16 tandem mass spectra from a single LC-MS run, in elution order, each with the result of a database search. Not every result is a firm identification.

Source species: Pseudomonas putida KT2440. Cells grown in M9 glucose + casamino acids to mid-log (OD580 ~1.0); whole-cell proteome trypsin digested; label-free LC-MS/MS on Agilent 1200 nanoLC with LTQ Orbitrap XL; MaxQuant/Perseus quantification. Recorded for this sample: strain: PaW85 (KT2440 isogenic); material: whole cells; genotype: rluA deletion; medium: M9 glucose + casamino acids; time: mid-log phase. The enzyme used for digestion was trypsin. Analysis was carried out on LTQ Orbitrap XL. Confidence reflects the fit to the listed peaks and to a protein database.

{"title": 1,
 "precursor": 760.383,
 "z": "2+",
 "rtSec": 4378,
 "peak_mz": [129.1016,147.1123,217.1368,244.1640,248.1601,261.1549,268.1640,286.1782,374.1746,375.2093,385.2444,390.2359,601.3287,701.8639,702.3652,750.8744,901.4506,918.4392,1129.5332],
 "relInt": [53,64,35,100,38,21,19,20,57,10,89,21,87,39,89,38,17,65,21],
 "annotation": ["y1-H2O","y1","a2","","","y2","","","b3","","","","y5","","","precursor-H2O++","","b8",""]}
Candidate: LMELMGKDPKDNK selected as M+1 (leaning, 75%); alternatively anything else (doubtful, 25%)

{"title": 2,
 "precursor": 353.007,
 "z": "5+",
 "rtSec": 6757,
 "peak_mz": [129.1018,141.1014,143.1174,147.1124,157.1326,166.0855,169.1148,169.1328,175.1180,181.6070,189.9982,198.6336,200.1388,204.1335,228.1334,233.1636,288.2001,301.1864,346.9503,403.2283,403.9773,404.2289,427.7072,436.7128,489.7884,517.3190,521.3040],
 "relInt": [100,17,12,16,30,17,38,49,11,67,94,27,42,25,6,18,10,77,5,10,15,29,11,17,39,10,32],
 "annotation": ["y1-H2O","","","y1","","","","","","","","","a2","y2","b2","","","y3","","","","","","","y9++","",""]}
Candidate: NIPVGSTIHGIELKPGK selected as M+1 (fairly confident, 90%)
Modified residues: none
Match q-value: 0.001
Stretches of unproven order: N1-I2, P3-I8, H9-K14

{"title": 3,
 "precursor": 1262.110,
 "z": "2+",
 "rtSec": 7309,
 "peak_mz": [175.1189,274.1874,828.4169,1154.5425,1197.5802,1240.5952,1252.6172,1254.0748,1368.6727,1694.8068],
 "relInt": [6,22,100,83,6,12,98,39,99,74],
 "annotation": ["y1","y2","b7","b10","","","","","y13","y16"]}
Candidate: ENVLTRDPNDSTNTYSIAAGEVR selected as M+1 (tentative, 60%); alternatively anything else (tentative, 40%)

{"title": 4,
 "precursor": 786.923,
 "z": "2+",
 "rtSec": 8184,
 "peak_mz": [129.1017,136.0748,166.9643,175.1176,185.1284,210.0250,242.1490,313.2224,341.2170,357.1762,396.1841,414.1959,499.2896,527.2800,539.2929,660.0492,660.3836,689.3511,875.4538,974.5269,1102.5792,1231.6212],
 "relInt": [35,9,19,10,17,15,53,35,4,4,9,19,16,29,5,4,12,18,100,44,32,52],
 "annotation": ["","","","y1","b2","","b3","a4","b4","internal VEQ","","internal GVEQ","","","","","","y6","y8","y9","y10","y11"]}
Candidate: LAGVEQVSVNLASER selected as M+1 (confident, 99%)
Modified residues: none
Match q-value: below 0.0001
Stretches of unproven order: L1-A2, S8-V9, N10-E14

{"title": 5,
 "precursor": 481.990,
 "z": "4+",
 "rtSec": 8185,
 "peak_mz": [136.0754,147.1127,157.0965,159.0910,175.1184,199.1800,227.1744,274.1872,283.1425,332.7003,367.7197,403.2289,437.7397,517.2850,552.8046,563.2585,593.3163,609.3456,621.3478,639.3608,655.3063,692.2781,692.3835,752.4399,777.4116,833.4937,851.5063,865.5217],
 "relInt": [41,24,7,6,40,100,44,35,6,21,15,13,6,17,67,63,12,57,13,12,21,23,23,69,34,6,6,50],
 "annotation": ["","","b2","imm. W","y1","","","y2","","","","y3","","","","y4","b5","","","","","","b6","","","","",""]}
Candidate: GVIHWVPAEGSVEC[Carbamidomethyl]EVR selected as M+1 (tentative, 45%); alternatively GVIHWVPADASVEC[Carbamidomethyl]EVR selected as M+1 (tentative, 45%)
More than one peptide fits the precursor and some of the fragments.

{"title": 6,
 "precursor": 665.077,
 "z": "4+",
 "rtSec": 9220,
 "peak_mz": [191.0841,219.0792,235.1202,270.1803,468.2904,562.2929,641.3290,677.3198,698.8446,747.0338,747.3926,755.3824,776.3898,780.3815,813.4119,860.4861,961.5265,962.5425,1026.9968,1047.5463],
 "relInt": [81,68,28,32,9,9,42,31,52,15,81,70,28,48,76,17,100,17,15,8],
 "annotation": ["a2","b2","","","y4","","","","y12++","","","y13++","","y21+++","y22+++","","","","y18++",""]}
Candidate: SMVTGKDEEAVLNEVERGEDHALK selected as M+1 (leaning, 70%); alternatively AM[Oxidation]VTGKDEEAVLNEVERGEDHALK selected as M+1 (doubtful, 20%)
More than one peptide fits the precursor and some of the fragments.

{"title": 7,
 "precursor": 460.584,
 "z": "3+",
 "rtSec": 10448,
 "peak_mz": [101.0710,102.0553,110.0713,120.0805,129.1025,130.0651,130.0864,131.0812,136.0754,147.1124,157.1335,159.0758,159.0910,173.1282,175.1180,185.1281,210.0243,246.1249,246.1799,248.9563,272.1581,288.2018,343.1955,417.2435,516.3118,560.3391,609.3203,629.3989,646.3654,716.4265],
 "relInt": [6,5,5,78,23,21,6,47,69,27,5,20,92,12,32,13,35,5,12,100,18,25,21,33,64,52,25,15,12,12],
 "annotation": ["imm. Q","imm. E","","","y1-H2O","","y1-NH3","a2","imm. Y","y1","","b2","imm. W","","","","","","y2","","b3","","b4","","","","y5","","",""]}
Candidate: SALALWQAEYVK selected as M+1 (confident, 99%)
Modified residues: none
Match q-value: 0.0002
Stretches of unproven order: S1-A2, L5-Q7, A8-Y10

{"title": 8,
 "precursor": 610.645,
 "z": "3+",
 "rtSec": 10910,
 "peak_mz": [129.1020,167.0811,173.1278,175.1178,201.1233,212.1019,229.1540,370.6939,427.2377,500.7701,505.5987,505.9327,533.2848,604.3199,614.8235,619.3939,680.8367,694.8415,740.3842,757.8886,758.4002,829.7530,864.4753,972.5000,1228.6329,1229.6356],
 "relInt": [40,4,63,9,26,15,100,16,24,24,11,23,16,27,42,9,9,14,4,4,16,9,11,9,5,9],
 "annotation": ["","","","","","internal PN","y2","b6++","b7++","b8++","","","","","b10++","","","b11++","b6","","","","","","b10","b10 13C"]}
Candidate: RFAVEHLFIDC[Carbamidomethyl]PNPI selected as M+2 (fairly confident, 90%)
Modified residues: carbamidomethylation on C11
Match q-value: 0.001
Stretches of unproven order: R1-H6, I9-D10, P12-N13, P14-I15

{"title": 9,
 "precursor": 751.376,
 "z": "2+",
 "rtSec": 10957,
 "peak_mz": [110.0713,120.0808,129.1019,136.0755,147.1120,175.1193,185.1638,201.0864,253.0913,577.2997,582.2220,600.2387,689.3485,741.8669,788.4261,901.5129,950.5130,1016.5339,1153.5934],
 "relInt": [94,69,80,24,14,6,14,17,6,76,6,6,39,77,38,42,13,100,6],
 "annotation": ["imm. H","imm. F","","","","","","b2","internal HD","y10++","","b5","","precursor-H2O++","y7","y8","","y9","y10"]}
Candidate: EAFHDLVNALERS selected as M+1 (confident, 99%)
Modified residues: none
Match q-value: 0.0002
Stretches of unproven order: E1-A2, V7-S13

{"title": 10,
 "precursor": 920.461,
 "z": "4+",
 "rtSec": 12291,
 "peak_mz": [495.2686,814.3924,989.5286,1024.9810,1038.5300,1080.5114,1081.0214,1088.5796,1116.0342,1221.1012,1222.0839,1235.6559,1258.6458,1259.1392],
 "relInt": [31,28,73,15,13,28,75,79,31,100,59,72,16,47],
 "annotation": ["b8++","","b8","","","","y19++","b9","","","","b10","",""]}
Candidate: KHYLGLNYVFPIASDQSLTLDFNGYKSDIDDK selected as M+2 (tentative, 50%); alternatively KHYLGLNYVFPIASDQSLTLDFN[Deamidated]GYKSDIDDK selected as M+1 (doubtful, 5%); alternatively anything else (tentative, 45%)
The 1 Da shift has two readings: isotope or deamidation.

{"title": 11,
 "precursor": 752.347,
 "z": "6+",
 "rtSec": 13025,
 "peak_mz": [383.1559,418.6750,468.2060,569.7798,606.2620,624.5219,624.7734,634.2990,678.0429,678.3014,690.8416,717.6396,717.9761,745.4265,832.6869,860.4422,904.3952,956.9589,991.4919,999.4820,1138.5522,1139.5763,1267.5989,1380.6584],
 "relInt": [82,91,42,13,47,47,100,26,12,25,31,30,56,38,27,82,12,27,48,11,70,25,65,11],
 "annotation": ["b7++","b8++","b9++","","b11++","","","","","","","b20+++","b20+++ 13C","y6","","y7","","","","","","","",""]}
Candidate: HNFDGGHAVFELADGGHHDHM[Oxidation]VNVESGEVIEFFDAEIEKR selected as M+2 (tentative, 55%); alternatively anything else (tentative, 45%)

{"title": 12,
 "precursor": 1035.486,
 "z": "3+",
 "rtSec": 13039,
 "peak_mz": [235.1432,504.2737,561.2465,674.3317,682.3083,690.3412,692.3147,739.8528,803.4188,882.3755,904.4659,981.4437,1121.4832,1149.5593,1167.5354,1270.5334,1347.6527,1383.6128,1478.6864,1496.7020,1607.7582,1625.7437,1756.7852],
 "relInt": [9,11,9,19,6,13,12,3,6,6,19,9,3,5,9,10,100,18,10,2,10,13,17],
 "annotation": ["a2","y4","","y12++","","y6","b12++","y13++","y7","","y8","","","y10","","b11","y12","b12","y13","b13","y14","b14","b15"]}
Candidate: VYPDGHPDPYELIEMPTNMTLADSIER selected as M+1 (fairly confident, 90%)
Modified residues: none
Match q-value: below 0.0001
Stretches of unproven order: V1-E11, P16-T17, N18-M19, A22-D23, S24-R27

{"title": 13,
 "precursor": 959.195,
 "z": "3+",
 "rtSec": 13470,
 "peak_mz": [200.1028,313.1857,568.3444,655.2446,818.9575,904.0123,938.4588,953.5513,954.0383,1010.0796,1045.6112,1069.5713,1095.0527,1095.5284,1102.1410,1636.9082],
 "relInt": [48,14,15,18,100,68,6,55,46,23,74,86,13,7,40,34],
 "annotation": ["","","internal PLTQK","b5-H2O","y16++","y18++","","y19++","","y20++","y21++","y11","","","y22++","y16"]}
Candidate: EQDNWLAIVGIPLTQKPGTAVLNQGGR (fairly confident, 90%)
Modified residues: none
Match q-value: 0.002
Stretches of unproven order: E1-W5, G10-I11, P12-K16, P17-R27

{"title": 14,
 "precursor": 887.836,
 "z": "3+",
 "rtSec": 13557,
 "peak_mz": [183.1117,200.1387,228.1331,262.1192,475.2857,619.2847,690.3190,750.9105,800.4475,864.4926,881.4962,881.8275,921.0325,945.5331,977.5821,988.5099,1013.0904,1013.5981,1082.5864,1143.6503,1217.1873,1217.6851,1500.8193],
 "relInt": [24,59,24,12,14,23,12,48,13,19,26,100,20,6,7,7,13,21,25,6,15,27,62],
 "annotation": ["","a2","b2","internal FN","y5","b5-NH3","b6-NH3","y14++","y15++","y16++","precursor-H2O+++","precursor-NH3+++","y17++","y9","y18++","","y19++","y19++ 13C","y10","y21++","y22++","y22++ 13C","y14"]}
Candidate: QVFNFALIKVPAHLHELLDASGLK selected as M+1 (fairly confident, 90%)
Modified residues: none
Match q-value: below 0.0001
Stretches of unproven order: Q1-V2, N4-F5, P11-L14, E16-D19, A20-K24

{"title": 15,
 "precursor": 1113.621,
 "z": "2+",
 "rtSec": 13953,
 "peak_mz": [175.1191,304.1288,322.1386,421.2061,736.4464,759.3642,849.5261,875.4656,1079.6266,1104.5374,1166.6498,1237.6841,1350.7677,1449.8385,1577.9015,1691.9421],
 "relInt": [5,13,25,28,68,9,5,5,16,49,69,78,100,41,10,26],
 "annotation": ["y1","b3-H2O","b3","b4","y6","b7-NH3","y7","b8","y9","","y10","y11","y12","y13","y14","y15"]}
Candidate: SSFVLNQVLASTELPLTHLR selected as M+1 (confident, 99%)
Modified residues: none
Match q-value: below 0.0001
Stretches of unproven order: S1-F3, T12-E13, P15-L19

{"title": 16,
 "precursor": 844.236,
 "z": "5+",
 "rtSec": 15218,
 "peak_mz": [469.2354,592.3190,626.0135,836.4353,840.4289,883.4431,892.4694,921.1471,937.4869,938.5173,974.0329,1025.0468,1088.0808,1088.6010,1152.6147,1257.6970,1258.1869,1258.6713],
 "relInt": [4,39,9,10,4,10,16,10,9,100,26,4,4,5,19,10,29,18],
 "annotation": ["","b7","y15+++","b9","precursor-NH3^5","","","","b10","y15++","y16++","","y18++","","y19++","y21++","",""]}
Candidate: AAAAHGIPFTMSTVSVC[Carbamidomethyl]PIEEVAPAINRPMWFQLYVLK selected as M+2 (tentative, 60%); alternatively anything else (tentative, 40%)